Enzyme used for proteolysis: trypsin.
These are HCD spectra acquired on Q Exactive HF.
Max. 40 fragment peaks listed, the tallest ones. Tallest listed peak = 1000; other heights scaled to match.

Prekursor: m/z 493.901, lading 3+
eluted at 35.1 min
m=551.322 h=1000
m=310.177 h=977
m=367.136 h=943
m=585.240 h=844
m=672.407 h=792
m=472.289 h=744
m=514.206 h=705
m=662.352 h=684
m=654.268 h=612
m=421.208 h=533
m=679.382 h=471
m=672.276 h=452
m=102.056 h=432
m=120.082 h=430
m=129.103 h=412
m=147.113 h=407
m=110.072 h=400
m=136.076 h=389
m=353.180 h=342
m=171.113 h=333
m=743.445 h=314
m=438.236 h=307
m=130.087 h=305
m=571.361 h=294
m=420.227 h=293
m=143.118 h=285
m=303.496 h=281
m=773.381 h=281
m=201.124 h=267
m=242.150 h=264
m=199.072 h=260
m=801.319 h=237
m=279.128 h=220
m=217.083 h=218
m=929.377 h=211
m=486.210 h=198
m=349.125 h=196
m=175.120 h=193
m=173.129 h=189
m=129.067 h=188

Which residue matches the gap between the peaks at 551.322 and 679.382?
That is a gap of 128.060, so it matches glutamine (Q) (residue mass 128.059).

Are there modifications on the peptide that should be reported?
No reportable modification.

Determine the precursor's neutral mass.
1478.681 Da; that is (m/z − 1.00728) times 3.

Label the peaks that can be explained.
147.113 [y1], 310.177 [y2], 438.236 [y3], 551.322 [y4], 679.382 [y5], 367.136 [b3], 514.206 [b4], 585.240 [b5], 672.276 [b6], 801.319 [b7], 929.377 [b8], 129.103 [y1-18], 130.087 [y1-17], 420.227 [y3-18], 421.208 [y3-17], 662.352 [y5-17], 349.125 [b3-18], 654.268 [b6-18], 486.210 [a4], 199.072 [SE-18 internal], 217.083 [SE internal], 242.150 [QL internal], 102.056 [immonium E], 110.072 [immonium H], 120.082 [immonium F], 136.076 [immonium Y]

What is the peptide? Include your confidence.
  DNHFASEQLQYK (prob. 0.99)

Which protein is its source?
Karst, isoform E (kst, A8JNJ6), residues 3109 to 3120.

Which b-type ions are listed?
b3, b4, b5, b6, b7 and b8.

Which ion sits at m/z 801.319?
The annotation at m/z 801.319 is b7, which stands for the first 7 residues (DNHFASE), charge 1+.

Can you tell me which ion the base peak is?
At m/z 551.322 the ion is y4, which denotes the last 4 residues (LQYK), charge 1+.